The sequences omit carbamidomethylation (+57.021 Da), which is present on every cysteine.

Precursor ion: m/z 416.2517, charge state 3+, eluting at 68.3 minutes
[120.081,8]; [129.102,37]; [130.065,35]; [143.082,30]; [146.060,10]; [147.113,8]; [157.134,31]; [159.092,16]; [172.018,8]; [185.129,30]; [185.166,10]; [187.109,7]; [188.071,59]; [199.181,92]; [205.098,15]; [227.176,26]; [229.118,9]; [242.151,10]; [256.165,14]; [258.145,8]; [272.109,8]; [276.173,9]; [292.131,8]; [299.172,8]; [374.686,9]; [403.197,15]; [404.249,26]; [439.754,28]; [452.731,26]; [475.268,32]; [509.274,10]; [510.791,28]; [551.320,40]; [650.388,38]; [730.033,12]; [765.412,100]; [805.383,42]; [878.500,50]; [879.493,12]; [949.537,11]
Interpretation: LLAALDVFKEK 99%
Modified residues: none | Molecular formula: C59H99N13O16 | Monoisotopic mass: 1245.7333 Da | Precursor error: -0.0 ppm | Bond coverage: 8 of 10 | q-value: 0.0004 | Stretches of unproven order: K9-E10
Peak annotations: 147.113 -> y1, 404.249 -> y3, 551.320 -> y4, 650.388 -> y5, 765.412 -> y6, 878.500 -> y7, 439.754 -> y7^2+, 949.537 -> y8, 475.268 -> y8^2+, 510.791 -> y9^2+, 227.176 -> b2, 129.102 -> y1-18, 258.145 -> y2-18, 199.181 -> a2, 143.082 -> int AA, 157.134 -> int LA-28, 185.129 -> int LA, 229.118 -> int LD, 256.165 -> int LAA, 276.173 -> int FK, 120.081 -> imm F

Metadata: The proteins underwent trypsin digestion. Measured on Q Exactive (HCD).